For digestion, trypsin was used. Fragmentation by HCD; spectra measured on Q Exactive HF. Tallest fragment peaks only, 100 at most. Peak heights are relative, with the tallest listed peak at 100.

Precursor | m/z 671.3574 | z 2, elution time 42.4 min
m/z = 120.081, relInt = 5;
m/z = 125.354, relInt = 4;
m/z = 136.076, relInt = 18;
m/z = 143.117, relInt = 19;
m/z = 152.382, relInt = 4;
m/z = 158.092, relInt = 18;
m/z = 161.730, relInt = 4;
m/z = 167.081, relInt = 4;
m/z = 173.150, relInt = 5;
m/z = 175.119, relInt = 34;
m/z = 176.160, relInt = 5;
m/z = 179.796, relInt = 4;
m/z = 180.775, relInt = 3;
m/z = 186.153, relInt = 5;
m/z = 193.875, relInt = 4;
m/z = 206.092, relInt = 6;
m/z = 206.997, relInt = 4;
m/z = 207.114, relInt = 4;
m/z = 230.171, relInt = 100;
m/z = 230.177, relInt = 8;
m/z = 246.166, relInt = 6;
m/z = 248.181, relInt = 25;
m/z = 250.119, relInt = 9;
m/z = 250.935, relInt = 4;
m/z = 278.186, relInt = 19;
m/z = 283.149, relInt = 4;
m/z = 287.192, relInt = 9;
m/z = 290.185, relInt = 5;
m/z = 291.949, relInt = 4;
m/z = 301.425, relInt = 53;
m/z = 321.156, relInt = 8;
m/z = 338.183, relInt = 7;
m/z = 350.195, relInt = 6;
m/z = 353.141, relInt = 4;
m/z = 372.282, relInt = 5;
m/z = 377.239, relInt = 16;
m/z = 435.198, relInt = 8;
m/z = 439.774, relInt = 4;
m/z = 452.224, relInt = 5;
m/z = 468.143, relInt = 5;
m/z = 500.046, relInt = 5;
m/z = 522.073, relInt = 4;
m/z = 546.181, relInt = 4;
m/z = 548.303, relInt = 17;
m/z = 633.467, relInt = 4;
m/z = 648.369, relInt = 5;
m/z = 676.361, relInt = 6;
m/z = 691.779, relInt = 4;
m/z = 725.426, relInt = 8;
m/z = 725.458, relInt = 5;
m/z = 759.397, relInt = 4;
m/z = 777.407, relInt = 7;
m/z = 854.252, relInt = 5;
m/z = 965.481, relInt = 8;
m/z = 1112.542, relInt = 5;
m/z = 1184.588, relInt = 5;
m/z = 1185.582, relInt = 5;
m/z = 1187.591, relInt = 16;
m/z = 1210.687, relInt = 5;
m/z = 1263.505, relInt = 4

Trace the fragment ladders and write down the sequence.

The 2+ precursor at m/z 671.3574 corresponds to a neutral mass of 1340.700 Da.

Stepping through the y ions from the C-terminus, beginning from water plus a proton (19.018):
y1 175.119: +156.101 = R
y2 338.183: +163.064 = Y
y3 452.224: +114.041 = N
y ion 965.481: +513.257 = a gap, not read here
End of the y ladder to MH+: 376.23 = F with the terminal +229.16

b series, read from the N-terminus, starting from a proton (1.007):
b1 377.239: +376.232 = F with the terminal +229.16
b3 548.303: +171.064 = a gap consistent with G + N
b4 676.361: +128.058 = Q
b5 777.407: +101.046 = T

Between the cleavages of b 777.407 and y 452.224, by the precursor mass: 113.08 = L/I

Reading, N- to C-terminus: [TMT6plex]-F<gap 171.064>QTLNYR (unresolved stretches are given as masses). Mass does not tell L from I, so L stands for either.

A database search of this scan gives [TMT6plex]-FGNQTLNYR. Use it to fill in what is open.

- GN: calculated 171.064, observed 171.064
Whole peptide: calculated 1340.704 Da, measured 1340.700.

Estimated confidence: fairly confident, 90%
Assigned peaks:
230.171: intact tag
175.119: y1
136.076: Y immonium
158.092: y1-NH3
548.303: b3
377.239: b1
321.156: y2-NH3
965.481: y8
435.198: y3-NH3
338.183: y2
777.407: b5
676.361: b4
120.081: F immonium
648.369: a4
452.224: y3
759.397: b5-H2O